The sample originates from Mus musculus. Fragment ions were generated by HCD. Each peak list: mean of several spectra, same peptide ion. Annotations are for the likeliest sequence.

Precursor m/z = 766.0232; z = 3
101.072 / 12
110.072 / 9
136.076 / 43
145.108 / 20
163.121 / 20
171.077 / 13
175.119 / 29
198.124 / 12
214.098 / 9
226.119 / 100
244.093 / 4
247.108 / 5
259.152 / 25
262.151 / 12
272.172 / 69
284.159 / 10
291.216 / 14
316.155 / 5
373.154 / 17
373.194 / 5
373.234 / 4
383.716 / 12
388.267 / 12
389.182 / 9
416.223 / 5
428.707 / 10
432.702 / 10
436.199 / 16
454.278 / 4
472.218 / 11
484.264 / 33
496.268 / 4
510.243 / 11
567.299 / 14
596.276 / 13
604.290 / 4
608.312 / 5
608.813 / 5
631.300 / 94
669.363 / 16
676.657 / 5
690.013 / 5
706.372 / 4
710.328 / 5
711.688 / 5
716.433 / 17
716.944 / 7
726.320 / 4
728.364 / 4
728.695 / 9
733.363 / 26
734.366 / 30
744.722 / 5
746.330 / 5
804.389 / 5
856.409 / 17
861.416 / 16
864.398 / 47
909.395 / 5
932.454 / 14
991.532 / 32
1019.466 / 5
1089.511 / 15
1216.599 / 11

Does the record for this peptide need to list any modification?
Yes. To report: an iTRAQ 4-plex tag on the N-terminus, oxidation on M4 and phosphorylation on S17.

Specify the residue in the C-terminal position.
Arginine, R.

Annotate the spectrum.
Imm-Q	101.072
Imm-Y	136.076
cleaved tag	145.108
y(1)	175.119
int PQ-CO	198.124
int PQ	226.119
b(1)	259.152
y(2)	272.172
int PQM[+15.9949]	373.154
y(8)-H3PO4++	383.716
int PQY	389.182
y(8)++	432.702
y(4)-H3PO4	454.278
b(3)	484.264
y(10)-H3PO4++	496.268
b(4)-CH4SO	567.299
b(4)	631.300
y(7)-H3PO4	669.363
y(6)	710.328
precursor-H3PO4+++	733.363
b(6)	856.409
y(8)	864.398
y(10)-H3PO4	991.532
b(7)	1019.466
y(10)	1089.511

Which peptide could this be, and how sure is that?
[+144.1021]-NPQM[+15.9949]PQYTSPQPGSALS[+79.9663]PR
Est. probability: 0.98
Also possible: none in contention

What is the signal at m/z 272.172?
m/z 272.172 is y(2): the last 2 residues (PR), charge 1+.

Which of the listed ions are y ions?
y1, y2, y6, y8 and y10.